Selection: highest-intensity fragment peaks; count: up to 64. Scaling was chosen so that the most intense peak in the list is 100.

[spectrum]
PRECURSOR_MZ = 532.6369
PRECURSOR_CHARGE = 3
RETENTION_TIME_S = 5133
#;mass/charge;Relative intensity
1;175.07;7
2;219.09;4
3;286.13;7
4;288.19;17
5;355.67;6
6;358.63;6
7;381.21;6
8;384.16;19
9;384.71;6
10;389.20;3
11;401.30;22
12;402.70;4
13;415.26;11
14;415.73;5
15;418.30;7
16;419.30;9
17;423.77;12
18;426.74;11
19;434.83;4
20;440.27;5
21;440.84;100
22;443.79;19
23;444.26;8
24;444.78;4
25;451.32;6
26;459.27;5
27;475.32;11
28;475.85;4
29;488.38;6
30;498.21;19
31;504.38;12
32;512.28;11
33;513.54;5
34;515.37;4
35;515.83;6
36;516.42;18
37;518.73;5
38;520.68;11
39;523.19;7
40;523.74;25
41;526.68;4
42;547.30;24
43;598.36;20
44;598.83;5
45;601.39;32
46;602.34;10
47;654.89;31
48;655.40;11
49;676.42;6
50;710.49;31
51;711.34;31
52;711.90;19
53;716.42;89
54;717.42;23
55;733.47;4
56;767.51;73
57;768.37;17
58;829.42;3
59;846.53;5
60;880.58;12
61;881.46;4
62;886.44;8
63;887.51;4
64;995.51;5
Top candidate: [+304.2071]-ELYGIDAEILR (prob. 99%)
Chemical formula: C66[13C]7H119N15[15N]2O22
Error: -0.2 ppm
Explained intensity: 66%
Bonds covered: 8 of 10
Fragment matches: y1 at 175.07 | y2 at 288.19 | y6^2 at 358.63 | y3 at 401.30 | y7^2 at 415.26 | b5^2 at 440.84 | y8^2 at 443.79 | b6^2 at 498.21 | y4-H2O at 512.28 | y9-H2O^2 at 516.42 | b2 at 547.30 | b8^2 at 598.36 | y5 at 601.39 | y5 13C at 602.34 | b9^2 at 654.89 | b3 at 710.49 | y6 at 716.42 | y6 13C at 717.42 | b4 at 767.51 | b4 13C at 768.37 | y7 at 829.42 | b5 at 880.58 | b5 13C at 881.46 | y8 at 886.44 | y8 13C at 887.51 | b6 at 995.51

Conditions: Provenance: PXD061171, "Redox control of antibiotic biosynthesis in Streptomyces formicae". The sample was prepared from Streptomyces formicae. Digestion enzyme: trypsin. Acquisition: CID on Orbitrap Eclipse. Fragment tolerance: 0.5 m/z.